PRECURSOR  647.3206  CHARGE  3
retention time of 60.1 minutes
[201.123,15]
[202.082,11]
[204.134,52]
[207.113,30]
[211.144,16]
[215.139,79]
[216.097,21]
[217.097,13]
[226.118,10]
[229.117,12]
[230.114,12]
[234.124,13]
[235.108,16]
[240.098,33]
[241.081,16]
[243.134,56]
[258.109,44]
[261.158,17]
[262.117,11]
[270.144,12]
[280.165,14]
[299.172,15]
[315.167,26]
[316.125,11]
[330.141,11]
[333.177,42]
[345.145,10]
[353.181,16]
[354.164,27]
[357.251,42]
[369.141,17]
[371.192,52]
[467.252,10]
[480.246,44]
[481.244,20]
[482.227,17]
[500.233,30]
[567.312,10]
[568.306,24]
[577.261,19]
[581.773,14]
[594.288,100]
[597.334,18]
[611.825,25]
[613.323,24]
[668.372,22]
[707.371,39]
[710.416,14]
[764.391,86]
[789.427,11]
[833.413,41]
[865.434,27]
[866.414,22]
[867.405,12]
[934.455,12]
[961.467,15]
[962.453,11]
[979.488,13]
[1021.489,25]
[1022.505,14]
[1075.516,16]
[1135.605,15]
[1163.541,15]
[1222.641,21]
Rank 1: LEQELFSGGNTGINFE(+57.02)K
Chance of being right: 60%
Also possible: LEQELFSGGNTGINFEK(+57.02) (15%)
Same sequence; the site is what is uncertain.
Measured neutral mass: 1938.940 Da
Assignments under the best match: 202.082 = int SGG, 207.113 = int FS-CO, 215.139 = a2, 216.097 = int NT, 217.097 = int FS-H2O, 230.114 = int EQ-CO, 234.124 = int NF-CO, 235.108 = int FS, 240.098 = int EQ-H2O, 243.134 = b2, 258.109 = int EQ, 261.158 = int LF, 262.117 = int NF, 315.167 = y2-H2O, 316.125 = int SGGN, 330.141 = int GGNT, 333.177 = y2, 353.181 = b3-H2O, 354.164 = b3-NH3, 371.192 = b3, 480.246 = y3, 481.244 = y8-H2O(2+), 482.227 = b4-H2O, 500.233 = b4, 577.261 = y4-NH3, 581.773 = y11-H2O(2+), 594.288 = y4, 613.323 = b5, 707.371 = y5, 764.391 = y6, 865.434 = y7, 961.467 = b9, 962.453 = y8-NH3, 979.488 = y8, 1075.516 = b10, 1163.541 = y11-NH3

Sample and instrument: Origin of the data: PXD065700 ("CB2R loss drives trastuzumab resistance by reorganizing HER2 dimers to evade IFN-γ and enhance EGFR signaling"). The sample was obtained from Homo sapiens. Cell lysis in GST buffer, co-immunoprecipitation (G-Sepharose or anti-HA beads), SDS-PAGE, in-gel trypsin digestion; nano Easy-nLC 1000 C18, 102-min gradient, Q Exactive DDA top 15; Mascot/Proteome Discoverer search. Conditions of this sample: strain: HEK293T; material: cells; genotype: wild type. enzyme=trypsin. Mass spectrometer: Q Exactive. Fragmentation method: HCD.